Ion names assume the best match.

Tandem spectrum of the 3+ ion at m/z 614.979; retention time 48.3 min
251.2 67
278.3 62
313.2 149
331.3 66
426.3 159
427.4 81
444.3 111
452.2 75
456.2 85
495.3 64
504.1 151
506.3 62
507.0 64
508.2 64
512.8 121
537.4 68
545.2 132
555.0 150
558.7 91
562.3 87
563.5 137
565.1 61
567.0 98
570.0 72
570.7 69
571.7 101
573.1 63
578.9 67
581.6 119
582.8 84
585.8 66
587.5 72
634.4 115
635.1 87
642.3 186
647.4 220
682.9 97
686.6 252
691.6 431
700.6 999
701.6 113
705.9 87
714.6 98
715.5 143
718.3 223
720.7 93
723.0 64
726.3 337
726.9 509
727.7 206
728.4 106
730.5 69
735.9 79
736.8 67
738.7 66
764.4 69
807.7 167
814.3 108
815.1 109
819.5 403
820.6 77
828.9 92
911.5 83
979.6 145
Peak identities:
ion	m/z
y5	647.4
y6	718.3
y7	819.5
y12^2	700.6
y14^2	807.7
b3	331.3
b4	444.3
b8	911.5
b9^2	512.8
b10^2	563.5
b12^2	642.3
y12-H2O^2	691.6
b3-H2O	313.2
b4-H2O	426.3
b9-H2O^2	504.1
b8^2 or y3-NH3	456.2
y7 iso1	820.6
Best hit: DNTIPNKQITASSYYK
ID confidence: secure, 99%
Explained intensity: 43%
Cleavages seen: 8 of 15
From protein: Lactadherin (MFGE8, Q95114)
Protein's organism: Bos taurus
Neutral mass: 1841.915 Da
Order taken from the database: D1-N2, P5-Q8, S13-K16

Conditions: The specimen is from Bos taurus. Sample conditions: material: follicular fluid extracellular vesicles; setting: small antral follicles 3-6 mm; extract: SDS-PAGE 10 bands, in-gel trypsin digest. Protease used: trypsin. Recorded on LTQ Orbitrap Velos. Fragments were measured at unit resolution, so match them within 0.5 m/z.